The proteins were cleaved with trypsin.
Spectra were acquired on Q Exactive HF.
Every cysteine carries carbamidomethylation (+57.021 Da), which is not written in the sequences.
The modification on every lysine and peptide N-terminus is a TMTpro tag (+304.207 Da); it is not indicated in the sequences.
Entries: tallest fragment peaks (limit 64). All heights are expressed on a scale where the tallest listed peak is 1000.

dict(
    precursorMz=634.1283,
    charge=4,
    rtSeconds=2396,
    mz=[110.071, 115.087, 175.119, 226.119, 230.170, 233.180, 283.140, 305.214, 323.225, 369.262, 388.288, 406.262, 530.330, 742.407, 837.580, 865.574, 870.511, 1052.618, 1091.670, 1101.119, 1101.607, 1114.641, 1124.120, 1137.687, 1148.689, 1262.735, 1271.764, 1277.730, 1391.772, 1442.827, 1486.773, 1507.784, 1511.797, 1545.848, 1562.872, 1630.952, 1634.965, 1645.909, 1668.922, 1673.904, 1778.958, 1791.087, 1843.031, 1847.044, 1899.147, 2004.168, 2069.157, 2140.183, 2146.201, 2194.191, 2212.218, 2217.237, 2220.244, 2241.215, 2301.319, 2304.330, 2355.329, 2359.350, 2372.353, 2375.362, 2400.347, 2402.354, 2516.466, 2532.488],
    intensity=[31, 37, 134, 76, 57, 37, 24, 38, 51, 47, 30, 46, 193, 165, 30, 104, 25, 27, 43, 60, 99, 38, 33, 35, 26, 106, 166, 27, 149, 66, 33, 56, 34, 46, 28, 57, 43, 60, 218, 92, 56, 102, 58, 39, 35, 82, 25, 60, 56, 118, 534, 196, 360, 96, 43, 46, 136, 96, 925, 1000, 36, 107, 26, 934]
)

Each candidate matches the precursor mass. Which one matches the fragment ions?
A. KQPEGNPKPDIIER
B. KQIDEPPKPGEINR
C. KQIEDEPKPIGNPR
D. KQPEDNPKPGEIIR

Option A, KQPEGNPKPDIIER.

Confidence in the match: high, 99%
Ion assignments: y1 = 175.119, tag ion = 305.214, b1++ = 369.262, y4 = 530.330, y6 = 742.407, a2 = 837.580, b2 = 865.574, b4 = 1091.670, b5 = 1148.689, b6 = 1262.735, y8 = 1271.764, y10 = 1442.827, y12 = 1668.922, y13-H2O = 1778.958, b10 = 2004.168